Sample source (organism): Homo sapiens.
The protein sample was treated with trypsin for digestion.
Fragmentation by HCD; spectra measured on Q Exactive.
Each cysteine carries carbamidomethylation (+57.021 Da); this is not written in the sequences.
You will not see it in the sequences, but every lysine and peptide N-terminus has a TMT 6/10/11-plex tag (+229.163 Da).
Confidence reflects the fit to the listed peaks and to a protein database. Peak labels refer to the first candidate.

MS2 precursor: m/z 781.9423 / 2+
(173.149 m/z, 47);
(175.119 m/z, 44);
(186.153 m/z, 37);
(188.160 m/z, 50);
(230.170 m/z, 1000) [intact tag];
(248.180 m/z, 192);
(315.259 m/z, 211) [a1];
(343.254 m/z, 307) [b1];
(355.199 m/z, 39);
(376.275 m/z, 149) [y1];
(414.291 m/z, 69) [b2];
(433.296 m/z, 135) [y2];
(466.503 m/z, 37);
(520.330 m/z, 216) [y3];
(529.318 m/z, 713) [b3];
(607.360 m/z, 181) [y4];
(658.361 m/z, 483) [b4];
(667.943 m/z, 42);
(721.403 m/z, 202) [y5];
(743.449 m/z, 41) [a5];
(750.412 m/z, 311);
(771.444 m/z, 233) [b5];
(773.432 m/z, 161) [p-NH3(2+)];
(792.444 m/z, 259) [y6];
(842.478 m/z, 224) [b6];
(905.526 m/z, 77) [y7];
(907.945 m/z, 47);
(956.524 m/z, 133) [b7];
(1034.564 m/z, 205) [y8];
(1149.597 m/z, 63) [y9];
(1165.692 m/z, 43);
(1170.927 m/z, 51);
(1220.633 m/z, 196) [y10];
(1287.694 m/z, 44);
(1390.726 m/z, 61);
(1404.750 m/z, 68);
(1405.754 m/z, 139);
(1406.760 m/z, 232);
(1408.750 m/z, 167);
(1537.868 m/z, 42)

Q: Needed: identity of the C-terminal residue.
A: Lysine [K].

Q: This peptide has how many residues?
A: Length: 11 residues.

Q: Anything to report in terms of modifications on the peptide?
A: No, there is none to report.

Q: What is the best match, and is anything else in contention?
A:
  LADEIANSSGK, very strong

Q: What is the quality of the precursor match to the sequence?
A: Since the calculated m/z is 781.9431, the error works out to -1.1 ppm.